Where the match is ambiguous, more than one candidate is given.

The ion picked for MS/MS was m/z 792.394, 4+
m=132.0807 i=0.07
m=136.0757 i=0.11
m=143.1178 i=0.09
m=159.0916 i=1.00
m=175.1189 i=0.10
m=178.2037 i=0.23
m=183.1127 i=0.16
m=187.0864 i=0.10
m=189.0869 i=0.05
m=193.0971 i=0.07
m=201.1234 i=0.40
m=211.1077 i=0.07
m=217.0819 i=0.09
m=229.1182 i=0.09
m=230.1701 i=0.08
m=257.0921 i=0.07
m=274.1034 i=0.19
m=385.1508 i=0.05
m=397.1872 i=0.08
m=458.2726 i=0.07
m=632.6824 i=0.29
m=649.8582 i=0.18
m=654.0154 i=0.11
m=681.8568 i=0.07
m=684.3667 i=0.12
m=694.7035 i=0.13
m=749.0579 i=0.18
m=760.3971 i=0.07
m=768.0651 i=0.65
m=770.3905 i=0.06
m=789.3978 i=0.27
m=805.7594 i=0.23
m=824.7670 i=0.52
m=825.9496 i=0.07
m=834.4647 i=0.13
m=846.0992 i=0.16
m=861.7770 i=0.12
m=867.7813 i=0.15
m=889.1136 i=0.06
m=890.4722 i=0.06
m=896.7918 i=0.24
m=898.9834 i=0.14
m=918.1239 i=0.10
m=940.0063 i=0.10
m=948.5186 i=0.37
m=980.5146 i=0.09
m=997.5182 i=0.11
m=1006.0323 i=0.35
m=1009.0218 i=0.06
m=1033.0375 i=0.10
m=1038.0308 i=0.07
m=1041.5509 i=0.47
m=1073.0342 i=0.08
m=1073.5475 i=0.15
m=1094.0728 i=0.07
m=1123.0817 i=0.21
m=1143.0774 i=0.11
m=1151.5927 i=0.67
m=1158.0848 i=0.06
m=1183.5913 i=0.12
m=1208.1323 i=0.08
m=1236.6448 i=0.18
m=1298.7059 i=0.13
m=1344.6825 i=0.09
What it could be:
  EVWSEGLGYADVENRVPC(cam)K(tmt)PETVM(ox)R (prob. 85%)
Molecular formula: C134[13C]4H217N36[15N]O44S2
Explained intensity: 52%
Cleavages seen: 11 of 24
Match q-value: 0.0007
Protein: Serine beta-lactamase-like protein LACTB, mitochondrial (Lactb, Q9EP89)
Location: 135-159
Taxon: Mus musculus
Observed mass: 3165.547 Da
Interpreted peaks: 136.08 = Imm-Y; 159.09 = Imm-W; 175.12 = y1; 201.12 = a2; 211.11 = b2-H2O; 229.12 = b2; 230.17 = tag ion; 274.10 = internal-SEG; 397.19 = b3-H2O; 458.27 = y4-CH4SO; 649.86 = y9-CH4SO++; 654.02 = y14+++; 681.86 = y9++; 684.37 = y6-CH4SO; 770.39 = y17+++; 789.40 = y18+++; 846.10 = y20+++; 889.11 = y21+++; 918.12 = y22+++; 948.52 = y14-CH4SO++; 980.51 = y14++; 1006.03 = y15-CH4SO++; 1038.03 = y15++; 1041.55 = y16-CH4SO++; 1073.55 = y16++; 1151.59 = y18-CH4SO++; 1183.59 = y18++; 1298.71 = y9-CH4SO

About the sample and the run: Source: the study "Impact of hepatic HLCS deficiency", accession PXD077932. Sample origin: Mus musculus. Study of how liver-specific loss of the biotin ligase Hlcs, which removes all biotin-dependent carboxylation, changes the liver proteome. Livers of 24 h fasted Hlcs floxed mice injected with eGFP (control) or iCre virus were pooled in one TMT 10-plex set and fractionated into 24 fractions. Sample conditions: run type: fraction series; material: liver; genotype: Hlcs floxed; time: 24 h fasted; tmt mix: eGFP-injected control and iCre-injected Hlcs liver knockout; fraction: 19. Protease for the digest: trypsin. The fragmentation method was HCD, and the measurements were made on Orbitrap Fusion Lumos.